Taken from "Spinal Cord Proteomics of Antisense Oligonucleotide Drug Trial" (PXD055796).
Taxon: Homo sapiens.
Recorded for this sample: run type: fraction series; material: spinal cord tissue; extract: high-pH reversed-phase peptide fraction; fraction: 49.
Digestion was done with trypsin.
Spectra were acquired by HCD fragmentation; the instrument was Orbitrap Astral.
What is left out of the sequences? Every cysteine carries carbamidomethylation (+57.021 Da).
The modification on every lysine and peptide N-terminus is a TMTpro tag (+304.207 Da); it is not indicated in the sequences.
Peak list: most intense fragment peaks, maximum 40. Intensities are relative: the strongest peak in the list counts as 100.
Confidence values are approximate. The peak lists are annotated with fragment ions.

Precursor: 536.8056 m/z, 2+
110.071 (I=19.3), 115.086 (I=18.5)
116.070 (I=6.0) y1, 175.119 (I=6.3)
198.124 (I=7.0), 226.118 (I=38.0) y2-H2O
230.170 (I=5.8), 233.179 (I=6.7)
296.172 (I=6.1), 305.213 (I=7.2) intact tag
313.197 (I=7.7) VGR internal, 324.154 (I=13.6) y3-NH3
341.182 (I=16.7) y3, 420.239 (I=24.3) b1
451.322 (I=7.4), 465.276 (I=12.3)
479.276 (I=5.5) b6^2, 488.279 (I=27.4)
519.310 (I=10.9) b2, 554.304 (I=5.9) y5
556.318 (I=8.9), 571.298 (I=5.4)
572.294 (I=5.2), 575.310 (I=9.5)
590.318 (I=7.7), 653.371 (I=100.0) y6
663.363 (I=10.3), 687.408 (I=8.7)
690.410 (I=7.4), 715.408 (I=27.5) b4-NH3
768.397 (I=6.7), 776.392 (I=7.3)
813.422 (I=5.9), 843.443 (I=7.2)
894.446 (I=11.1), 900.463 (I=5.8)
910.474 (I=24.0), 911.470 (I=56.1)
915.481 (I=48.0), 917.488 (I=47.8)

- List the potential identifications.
  1. DVGRPQP 0.85

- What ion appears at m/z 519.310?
  You are looking at b2 at m/z 519.310, which corresponds to the first 2 residues (DV), charge 1+.